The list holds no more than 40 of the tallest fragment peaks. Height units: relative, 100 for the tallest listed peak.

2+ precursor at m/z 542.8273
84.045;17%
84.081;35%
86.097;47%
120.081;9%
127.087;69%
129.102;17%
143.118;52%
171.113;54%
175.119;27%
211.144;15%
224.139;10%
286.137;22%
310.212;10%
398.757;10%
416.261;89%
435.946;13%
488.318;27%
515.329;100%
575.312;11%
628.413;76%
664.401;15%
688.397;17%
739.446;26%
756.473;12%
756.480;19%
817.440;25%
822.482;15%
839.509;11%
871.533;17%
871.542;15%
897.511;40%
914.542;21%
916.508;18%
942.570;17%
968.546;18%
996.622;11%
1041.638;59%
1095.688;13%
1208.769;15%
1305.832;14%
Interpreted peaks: y1+ +R = 175.119 | y4+ +GAL = 416.261 | y5+ +V = 515.329 | y6+ +L = 628.413 | y8+ +DK[+43.0058] = 914.542 | b2+ +VA = 171.113 | b3+ +D = 286.137 | y8-NH3+ = 897.511 | y9-NH3+ = 968.546 | a2+ = 143.118 | immonium L/I = 86.097
Shortlist:
- VADK[+43.0058]LVGALR: good
Chemical formula: C47H85N15O14
Calculated monoisotopic mass: 1083.6400 Da
Error: +0.0 ppm
Intensity explained: 49%
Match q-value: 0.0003
Species: Pseudomonas aeruginosa
Precursor neutral mass: 1083.640 Da

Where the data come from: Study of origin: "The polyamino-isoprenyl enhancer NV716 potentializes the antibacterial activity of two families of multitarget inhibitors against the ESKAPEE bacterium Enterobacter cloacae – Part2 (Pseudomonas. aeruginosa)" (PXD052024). Origin (species): Pseudomonas aeruginosa BWHPSA046. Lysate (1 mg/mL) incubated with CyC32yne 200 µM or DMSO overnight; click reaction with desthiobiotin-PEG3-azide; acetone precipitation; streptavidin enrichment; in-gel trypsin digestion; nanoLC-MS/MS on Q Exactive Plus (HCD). Sample details: strain: PAO1; material: total cell lysate; extract: streptavidin enrichment of desthiobiotin-clicked proteins. Enzyme used for proteolysis: trypsin. Spectra were acquired on Q Exactive Plus. These are deconvoluted peaks, so an ion of higher charge, the precursor included, can appear at its 1+ m/z.